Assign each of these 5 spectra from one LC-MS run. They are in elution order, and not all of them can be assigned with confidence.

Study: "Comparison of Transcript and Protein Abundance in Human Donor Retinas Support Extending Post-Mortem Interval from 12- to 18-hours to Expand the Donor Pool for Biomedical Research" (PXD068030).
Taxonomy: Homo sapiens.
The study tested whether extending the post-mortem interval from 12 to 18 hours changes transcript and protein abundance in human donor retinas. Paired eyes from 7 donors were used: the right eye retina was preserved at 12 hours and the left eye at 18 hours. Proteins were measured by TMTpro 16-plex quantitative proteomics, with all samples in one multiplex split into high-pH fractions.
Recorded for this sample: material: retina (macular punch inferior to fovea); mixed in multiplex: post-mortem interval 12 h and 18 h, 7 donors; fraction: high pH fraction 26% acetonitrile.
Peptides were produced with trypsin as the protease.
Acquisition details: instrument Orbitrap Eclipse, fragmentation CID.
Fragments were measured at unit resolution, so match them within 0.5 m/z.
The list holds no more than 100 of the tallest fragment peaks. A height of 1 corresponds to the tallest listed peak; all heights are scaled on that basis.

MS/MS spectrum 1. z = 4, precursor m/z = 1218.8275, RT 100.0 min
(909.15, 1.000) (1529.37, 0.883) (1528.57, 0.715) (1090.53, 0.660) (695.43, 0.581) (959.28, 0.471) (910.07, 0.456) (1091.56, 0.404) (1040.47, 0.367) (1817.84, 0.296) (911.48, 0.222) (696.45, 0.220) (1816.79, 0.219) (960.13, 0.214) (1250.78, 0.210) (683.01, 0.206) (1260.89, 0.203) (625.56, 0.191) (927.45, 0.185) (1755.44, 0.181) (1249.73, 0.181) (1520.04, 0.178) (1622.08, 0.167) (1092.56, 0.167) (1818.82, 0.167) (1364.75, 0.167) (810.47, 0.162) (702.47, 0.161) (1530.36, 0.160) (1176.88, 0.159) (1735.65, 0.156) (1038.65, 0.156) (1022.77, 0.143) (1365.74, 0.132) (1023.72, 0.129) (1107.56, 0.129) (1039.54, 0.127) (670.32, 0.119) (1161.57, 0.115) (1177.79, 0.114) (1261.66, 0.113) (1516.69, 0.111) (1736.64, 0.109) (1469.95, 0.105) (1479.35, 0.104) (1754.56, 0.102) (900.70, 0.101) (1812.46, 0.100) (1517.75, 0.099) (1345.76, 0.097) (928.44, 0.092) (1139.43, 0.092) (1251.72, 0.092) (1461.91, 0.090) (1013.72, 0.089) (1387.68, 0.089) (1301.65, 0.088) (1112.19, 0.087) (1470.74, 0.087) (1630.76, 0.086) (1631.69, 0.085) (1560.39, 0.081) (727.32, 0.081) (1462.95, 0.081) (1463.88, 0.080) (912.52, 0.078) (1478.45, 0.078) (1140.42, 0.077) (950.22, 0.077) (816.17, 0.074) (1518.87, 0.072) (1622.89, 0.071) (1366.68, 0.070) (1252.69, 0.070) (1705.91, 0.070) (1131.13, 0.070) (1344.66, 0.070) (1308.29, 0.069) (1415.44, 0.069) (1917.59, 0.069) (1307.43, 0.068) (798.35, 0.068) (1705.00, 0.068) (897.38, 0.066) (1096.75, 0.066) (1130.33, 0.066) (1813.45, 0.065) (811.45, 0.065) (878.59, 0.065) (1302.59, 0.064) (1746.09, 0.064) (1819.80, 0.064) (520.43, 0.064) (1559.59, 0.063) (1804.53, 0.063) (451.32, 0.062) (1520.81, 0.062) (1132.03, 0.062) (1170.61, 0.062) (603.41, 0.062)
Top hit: [TMTpro]-MAYQEYPNSQNWPEDTNFC[Carbamidomethyl]FQPEQVVDPIQTDPFK[TMTpro] selected as M+1
Probability correct: 45%
Alternative assignments: [TMTpro]-MAYQEYPN[Deamidated]SQNWPEDTNFC[Carbamidomethyl]FQPEQVVDPIQTDPFK[TMTpro] (confidence 10%); [TMTpro]-MAYQEYPNSQNWPEDTN[Deamidated]FC[Carbamidomethyl]FQPEQVVDPIQTDPFK[TMTpro] (confidence 10%); [TMTpro]-MAYQEYPNSQN[Deamidated]WPEDTNFC[Carbamidomethyl]FQPEQVVDPIQTDPFK[TMTpro] (confidence 10%)
Peak identities, assuming the first:
y1	451.32
y6^2+	520.43
y8^2+	625.56
b3	670.32
y9^2+	683.01
y3	695.43
y3 isotope	696.45
b4	798.35
y4	810.47
y4 isotope	811.45
b12^2+	909.15
y5	911.48
y5 isotope	912.52
b5	927.45
b5 isotope	928.44
y14^2+	959.28
y6	1039.54
b6	1090.53
b6 isotope	1091.56
y16^2+	1096.75
b7-NH3	1170.61
y17^2+	1176.88
y8	1249.73
b18^2+	1260.89
b8	1301.65
b8 isotope	1302.59
y19^2+	1307.43
y9	1364.75
y9 isotope	1365.74
y21^2+	1415.44
b10	1516.69
b10 isotope	1517.75
y23^2+	1528.57
b11	1630.76
b11 isotope	1631.69
b25^2+	1705.00
b26^2+	1754.56
b12	1816.79
b12 isotope	1817.84

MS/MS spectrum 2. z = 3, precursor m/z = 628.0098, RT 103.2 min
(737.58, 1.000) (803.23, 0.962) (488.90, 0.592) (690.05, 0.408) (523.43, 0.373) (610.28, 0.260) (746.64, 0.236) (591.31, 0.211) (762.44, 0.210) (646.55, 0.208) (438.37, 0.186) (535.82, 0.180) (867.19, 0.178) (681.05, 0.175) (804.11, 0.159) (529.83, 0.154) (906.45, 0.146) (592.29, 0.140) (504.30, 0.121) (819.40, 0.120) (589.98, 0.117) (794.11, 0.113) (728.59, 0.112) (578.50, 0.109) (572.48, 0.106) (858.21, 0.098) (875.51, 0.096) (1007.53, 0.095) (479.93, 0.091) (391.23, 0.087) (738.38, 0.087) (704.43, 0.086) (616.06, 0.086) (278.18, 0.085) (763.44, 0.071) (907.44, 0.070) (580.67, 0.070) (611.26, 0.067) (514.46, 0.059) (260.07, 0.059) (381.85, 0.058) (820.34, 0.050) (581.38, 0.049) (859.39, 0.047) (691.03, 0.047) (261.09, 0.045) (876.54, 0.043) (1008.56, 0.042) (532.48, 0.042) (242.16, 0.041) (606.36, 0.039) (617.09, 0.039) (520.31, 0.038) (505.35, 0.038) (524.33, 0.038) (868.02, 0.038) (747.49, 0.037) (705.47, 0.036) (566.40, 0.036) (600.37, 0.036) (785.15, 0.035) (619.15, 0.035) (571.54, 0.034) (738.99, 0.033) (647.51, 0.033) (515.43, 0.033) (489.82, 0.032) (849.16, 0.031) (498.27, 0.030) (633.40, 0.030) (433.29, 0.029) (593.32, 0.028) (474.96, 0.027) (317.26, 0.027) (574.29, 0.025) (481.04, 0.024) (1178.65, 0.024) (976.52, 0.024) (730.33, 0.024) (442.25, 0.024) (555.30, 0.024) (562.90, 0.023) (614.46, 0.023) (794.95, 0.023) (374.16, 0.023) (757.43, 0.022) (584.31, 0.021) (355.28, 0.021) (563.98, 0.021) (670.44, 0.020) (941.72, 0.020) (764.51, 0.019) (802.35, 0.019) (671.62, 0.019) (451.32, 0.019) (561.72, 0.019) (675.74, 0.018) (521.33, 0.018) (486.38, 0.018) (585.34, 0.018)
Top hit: [TMTpro]-QSLELTSDLSILQM
Probability correct: 90%
Calculated monoisotopic mass: 1881.0090 Da; Precursor error: -0.7 ppm; Share of listed intensity explained: 68%; Bonds covered: 13 of 13; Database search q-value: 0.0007
Peak identities:
y2-H2O	260.07
y2	278.18
y3-NH3	374.16
y3	391.23
b1	433.29
b5^2+	438.37
b6^2+	488.90
y4	504.30
y4 isotope	505.35
b2	520.31
b2 isotope	521.33
b7-H2O^2+	523.43
y5-NH3	574.29
b8^2+	589.98
y5	591.31
b3	633.40
b9^2+	646.55
b10-H2O^2+	681.05
b10^2+	690.05
y6	704.43
y6 isotope	705.47
b11-H2O^2+	737.58
b11^2+	746.64
b4	762.44
b4 isotope	763.44
b12-H2O^2+	794.11
b12^2+	803.23
y7	819.40
y7 isotope	820.34
b13-H2O^2+	858.21
b13^2+	867.19
b5	875.51
b5 isotope	876.54
y8	906.45
y8 isotope	907.44
b6	976.52
y9	1007.53
y9 isotope	1008.56
b8	1178.65

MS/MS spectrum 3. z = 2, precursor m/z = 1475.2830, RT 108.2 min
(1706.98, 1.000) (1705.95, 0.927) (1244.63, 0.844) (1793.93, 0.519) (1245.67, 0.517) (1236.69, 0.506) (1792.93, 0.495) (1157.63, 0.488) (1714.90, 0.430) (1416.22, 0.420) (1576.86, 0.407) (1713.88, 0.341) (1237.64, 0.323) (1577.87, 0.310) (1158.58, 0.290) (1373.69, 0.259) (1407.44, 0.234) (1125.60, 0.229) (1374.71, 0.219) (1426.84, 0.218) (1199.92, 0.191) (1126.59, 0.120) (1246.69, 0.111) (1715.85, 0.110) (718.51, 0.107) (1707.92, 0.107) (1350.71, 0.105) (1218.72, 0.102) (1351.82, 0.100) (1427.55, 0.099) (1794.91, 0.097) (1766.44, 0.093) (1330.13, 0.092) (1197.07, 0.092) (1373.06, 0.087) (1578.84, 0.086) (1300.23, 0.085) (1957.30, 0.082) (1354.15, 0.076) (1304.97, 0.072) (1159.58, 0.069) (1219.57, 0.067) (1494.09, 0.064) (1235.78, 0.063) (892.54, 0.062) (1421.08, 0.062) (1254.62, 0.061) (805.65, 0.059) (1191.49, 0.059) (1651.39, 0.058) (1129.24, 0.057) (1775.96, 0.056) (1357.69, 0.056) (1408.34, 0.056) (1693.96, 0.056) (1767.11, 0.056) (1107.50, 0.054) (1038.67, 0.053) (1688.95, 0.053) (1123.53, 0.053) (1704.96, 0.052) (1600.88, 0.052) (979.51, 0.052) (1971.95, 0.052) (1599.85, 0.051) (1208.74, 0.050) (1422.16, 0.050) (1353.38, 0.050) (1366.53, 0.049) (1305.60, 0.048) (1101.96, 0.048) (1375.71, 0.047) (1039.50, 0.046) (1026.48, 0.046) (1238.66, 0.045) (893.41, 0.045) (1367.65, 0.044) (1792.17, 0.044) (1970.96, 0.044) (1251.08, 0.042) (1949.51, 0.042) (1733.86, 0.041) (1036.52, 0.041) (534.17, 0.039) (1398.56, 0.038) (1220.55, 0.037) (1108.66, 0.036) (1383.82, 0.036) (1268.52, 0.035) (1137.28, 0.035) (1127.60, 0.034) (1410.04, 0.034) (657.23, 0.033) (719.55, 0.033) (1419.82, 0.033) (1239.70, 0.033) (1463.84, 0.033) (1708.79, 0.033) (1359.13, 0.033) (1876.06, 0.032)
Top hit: [TMTpro]-LSNVSSSGSINLLESPQLATLAEDVT
Probability correct: 99%
Calculated monoisotopic mass: 2948.5515 Da; Precursor error: -0.0 ppm; Share of listed intensity explained: 65%; Bonds covered: 12 of 25; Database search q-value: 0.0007
Peak identities:
y5	534.17
b4	718.51
b4 isotope	719.55
b6	892.54
b6 isotope	893.41
b7	979.51
b8	1036.52
b9	1123.53
y11	1157.63
y11 isotope	1158.58
a10	1208.74
b10-H2O	1218.72
b10	1236.69
b10 isotope	1237.64
y12	1244.63
y12 isotope	1245.67
b11	1350.71
b11 isotope	1351.82
y13	1373.69
y13 isotope	1374.71
b12	1463.84
b13	1576.86
b13 isotope	1577.87
y15	1599.85
y15 isotope	1600.88
b14-NH3	1688.95
b14	1705.95
b14 isotope	1706.98
y16	1713.88
y16 isotope	1714.90
b15-NH3	1775.96
b15	1792.93
b15 isotope	1793.93
y19	1970.96
y19 isotope	1971.95

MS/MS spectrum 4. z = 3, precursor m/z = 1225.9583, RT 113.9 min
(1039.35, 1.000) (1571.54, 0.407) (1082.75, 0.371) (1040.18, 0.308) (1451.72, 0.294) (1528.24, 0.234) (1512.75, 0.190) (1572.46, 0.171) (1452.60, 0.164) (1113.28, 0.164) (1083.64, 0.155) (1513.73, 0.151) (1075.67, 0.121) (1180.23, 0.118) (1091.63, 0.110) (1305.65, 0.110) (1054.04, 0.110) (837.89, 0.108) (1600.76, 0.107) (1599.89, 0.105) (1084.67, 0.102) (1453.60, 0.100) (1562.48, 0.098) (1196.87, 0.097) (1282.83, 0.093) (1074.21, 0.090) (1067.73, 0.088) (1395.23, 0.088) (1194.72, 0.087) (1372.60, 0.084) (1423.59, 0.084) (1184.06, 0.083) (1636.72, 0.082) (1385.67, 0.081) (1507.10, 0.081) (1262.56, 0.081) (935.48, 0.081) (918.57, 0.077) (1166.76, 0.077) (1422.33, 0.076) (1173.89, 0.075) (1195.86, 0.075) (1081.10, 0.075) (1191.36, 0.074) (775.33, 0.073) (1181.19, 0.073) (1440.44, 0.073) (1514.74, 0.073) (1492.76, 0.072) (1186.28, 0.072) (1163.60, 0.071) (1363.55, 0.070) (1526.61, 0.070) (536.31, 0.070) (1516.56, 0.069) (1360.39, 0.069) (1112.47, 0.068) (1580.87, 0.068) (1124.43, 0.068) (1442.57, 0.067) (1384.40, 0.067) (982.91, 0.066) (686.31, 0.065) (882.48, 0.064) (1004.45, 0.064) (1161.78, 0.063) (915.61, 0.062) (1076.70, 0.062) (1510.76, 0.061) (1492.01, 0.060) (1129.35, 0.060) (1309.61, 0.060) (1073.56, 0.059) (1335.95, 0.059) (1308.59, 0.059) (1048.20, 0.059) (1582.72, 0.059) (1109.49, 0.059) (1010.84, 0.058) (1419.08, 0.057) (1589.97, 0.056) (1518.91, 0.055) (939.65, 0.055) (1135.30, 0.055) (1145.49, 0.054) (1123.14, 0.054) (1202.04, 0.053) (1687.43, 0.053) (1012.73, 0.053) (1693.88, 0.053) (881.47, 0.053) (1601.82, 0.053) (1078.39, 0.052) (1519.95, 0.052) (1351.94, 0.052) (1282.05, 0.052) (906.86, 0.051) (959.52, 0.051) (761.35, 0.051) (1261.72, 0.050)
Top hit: [TMTpro]-QVQTSGGLWTEC[Carbamidomethyl]IAQLSPEQ[Deamidated]QAAIQELLNSA
Probability correct: 15%
Alternative assignments: [TMTpro]-QVQTSGGLWTEC[Carbamidomethyl]IAQLSPEQQ[Deamidated]AAIQELLNSA (confidence 15%); [TMTpro]-QVQTSGGLWTEC[Carbamidomethyl]IAQLSPEQQAAIQELLN[Deamidated]SA (confidence 15%); [TMTpro]-QVQTSGGLWTEC[Carbamidomethyl]IAQLSPEQQAAIQ[Deamidated]ELLNSA (confidence 5%)
The fragments leave the site open.
Peak identities, assuming the first:
b4	761.35
b16^2+	1039.35
b8	1075.67
b8 isotope	1076.70
b17^2+	1082.75
b9	1261.72
b23^2+	1395.23
b24^2+	1451.72
b11	1492.01
b25-H2O^2+	1507.10
y14	1512.75
y14 isotope	1513.73
b26-H2O^2+	1571.54
y15	1599.89
y15 isotope	1600.76
b27^2+	1636.72

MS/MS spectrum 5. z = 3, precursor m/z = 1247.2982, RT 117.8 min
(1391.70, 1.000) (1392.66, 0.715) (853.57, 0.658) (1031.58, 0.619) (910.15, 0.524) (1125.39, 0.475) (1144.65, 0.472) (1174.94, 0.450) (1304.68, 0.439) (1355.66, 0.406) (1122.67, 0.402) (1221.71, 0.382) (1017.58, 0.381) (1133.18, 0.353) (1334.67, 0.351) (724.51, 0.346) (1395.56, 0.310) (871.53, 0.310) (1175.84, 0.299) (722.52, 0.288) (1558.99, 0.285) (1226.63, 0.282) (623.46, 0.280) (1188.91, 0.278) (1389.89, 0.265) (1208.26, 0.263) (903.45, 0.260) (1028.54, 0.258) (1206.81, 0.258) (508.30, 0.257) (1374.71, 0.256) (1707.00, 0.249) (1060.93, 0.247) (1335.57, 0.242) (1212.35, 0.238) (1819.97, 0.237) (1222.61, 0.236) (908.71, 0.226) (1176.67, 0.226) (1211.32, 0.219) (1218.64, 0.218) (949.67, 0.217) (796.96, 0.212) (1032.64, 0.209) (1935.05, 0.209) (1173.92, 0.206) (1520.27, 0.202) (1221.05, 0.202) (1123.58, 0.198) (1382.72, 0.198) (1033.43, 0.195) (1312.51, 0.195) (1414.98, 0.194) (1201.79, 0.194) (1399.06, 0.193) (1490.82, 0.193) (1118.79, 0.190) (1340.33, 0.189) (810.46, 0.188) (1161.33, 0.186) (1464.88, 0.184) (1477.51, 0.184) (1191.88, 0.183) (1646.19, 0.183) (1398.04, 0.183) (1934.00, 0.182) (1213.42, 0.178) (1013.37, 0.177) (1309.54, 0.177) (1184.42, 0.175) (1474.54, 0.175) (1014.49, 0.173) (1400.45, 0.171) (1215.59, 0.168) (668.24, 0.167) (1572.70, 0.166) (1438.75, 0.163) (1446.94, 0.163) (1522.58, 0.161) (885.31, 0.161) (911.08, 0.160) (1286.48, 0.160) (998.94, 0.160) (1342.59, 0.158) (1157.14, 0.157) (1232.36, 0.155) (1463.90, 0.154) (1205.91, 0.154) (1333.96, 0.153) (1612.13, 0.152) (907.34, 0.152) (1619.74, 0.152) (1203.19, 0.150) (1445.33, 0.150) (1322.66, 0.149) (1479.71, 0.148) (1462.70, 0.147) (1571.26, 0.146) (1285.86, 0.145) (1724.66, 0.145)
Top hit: [TMTpro]-AFGAAGETIVIEELLDGEEVSC[Carbamidomethyl]LC[Carbamidomethyl]FTDGK[TMTpro] selected as M+1
Probability correct: 99%
Calculated monoisotopic mass: 3737.8665 Da; Share of listed intensity explained: 46%; Bonds covered: 18 of 28; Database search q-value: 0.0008
Peak identities:
y2	508.30
y3	623.46
b5	722.52
y4	724.51
y11^2+	810.46
b14^2+	853.57
y5	871.53
y13^2+	903.45
b15^2+	910.15
y15^2+	1017.58
y6	1031.58
y6 isotope	1032.64
b18^2+	1060.93
b9	1122.67
b9 isotope	1123.58
b19^2+	1125.39
y7	1144.65
b20^2+	1174.94
y18^2+	1203.19
b10	1221.71
b10 isotope	1222.61
y8	1304.68
b11	1334.67
b11 isotope	1335.57
y9-NH3	1374.71
y9	1391.70
y9 isotope	1392.66
b12	1463.90
y10	1490.82
b26^2+	1558.99
y11	1619.74
b16	1934.00
b16 isotope	1935.05